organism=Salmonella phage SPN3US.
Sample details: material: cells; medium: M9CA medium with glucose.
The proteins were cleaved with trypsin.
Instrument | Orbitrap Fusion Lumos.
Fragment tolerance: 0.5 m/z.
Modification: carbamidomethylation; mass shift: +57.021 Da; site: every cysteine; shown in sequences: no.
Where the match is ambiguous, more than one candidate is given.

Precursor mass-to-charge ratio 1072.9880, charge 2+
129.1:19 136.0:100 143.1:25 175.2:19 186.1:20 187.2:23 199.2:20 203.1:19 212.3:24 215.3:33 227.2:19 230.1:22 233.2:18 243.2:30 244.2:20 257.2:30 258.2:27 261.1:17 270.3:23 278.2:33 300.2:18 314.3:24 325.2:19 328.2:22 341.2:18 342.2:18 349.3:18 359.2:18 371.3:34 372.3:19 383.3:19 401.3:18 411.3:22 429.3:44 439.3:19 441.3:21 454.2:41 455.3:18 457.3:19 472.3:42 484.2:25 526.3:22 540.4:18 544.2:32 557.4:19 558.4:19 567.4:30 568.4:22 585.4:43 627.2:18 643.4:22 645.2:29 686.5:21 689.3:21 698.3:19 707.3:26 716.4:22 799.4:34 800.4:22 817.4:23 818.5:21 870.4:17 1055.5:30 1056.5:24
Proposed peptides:
- LEQTLMTPDTDDYYNAAAL (90%)
Mods: none
Chemical formula: C93H141N21O35S
Calculated monoisotopic mass: 2143.9620 Da
Precursor error: -0.2 ppm
Residues the ladder does not order: L1-E2, P8-A17, A18-L19
Peak assignments: 136.0 imm Y, 203.1 y2, 215.3 a2, 243.2 b2, 371.3 b3, 441.3 y5-H2O, 454.2 b4-H2O, 472.3 b4, 557.4 a5, 567.4 b5-H2O, 585.4 b5, 698.3 b6-H2O, 716.4 b6, 799.4 b7-H2O, 817.4 b7